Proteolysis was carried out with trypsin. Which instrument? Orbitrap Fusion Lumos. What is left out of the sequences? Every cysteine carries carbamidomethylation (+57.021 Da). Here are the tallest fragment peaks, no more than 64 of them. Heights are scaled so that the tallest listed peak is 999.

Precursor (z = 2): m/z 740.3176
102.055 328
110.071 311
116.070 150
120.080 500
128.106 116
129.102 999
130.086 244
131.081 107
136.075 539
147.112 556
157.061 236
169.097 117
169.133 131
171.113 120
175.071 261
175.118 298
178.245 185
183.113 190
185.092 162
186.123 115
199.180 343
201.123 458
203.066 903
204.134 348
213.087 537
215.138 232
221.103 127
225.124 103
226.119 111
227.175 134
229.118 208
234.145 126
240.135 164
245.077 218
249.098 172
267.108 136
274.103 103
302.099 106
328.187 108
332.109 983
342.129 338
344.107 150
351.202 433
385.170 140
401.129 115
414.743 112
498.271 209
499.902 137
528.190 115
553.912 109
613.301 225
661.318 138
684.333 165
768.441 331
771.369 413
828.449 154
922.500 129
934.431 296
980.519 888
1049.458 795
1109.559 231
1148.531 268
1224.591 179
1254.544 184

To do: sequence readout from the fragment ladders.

Precursor: m/z 740.3176; charge: 2+; neutral mass: 1478.621 Da.

The y series goes from the C-terminus, and its starting value is water plus a proton (19.018):
y1 147.112: +128.094 = K
y2 204.134: +57.022 = G
y3 351.202: +147.068 = F
y4 498.271: +147.069 = F
y5 613.301: +115.030 = D
y6 684.333: +71.032 = A
y7 771.369: +87.036 = S
y8 934.431: +163.062 = Y
y9 1049.458: +115.027 = D
y10 1148.531: +99.073 = V
From: last y ion; to: whole peptide (MH+); difference: 331.10 = a stretch of undetermined residues

With a proton (1.007) as the starting point, the b ladder from the N-terminus reads:
b2 203.066: +202.059 = possibly A + M, or D + S (order not shown)
b3 332.109: +129.043 = E

Combined: [gap 202.059]EVDYSADFFGK. These steps give only the mass of each gap.

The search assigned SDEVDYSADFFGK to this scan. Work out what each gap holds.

Gap 202.059 -> SD (202.059)
Total: 1478.620 Da calculated, 1478.621 Da from the precursor.

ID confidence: 99%
Fragment matches:
m/z 129.10: y1-H2O
m/z 332.11: b3
m/z 203.07: b2
m/z 1049.46: y9
m/z 147.11: y1
m/z 136.08: immonium Y
m/z 120.08: immonium F
m/z 201.12: internal-EV-CO
m/z 351.20: y3
m/z 771.37: y7
m/z 204.13: y2
m/z 102.06: immonium E
m/z 934.43: y8
m/z 1148.53: y10
m/z 175.07: a2
m/z 130.09: y1-NH3
m/z 613.30: y5
m/z 245.08: internal-DE
m/z 498.27: y4
m/z 229.12: internal-EV
m/z 684.33: y6
m/z 528.19: b5-H2O
m/z 186.12: y2-H2O
m/z 274.10: internal-SAD
Apparently also in the isolation window: ASPDEPDAYFLVR, charge 2, m/z 740.36; its peaks: y1 175.12, y6 768.44, y8 980.52, y9 1109.56, y10 1224.59